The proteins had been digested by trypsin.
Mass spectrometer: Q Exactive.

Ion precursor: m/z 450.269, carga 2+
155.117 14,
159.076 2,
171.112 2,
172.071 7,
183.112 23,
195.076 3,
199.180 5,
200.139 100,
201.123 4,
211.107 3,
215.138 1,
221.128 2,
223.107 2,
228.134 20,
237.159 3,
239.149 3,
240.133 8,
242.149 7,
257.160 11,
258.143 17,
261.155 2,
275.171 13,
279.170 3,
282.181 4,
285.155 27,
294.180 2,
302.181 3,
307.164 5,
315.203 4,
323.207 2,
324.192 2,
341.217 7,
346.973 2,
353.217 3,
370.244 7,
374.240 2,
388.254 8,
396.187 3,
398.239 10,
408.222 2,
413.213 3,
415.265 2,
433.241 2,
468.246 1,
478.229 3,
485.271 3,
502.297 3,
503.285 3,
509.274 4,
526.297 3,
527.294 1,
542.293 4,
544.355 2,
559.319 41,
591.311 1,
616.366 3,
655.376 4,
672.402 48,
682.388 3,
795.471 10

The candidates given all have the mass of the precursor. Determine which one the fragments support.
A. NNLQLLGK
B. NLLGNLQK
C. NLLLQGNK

Best fit: B

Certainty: 0.99
Ion assignments:
int. LG 171.11
int. GN 172.07
a2 200.14
b2-NH3 211.11
b2 228.13
int. LQ 242.15
y2-H2O 257.16
y2-NH3 258.14
y2 275.17
int. LGN 285.16
b3-H2O 323.21
b3-NH3 324.19
b3 341.22
y3-H2O 370.24
y3 388.25
b4 398.24
int. GNLQ 413.21
y4-NH3 485.27
y4 502.30
y5-NH3 542.29
y5 559.32
y6-NH3 655.38
y6 672.40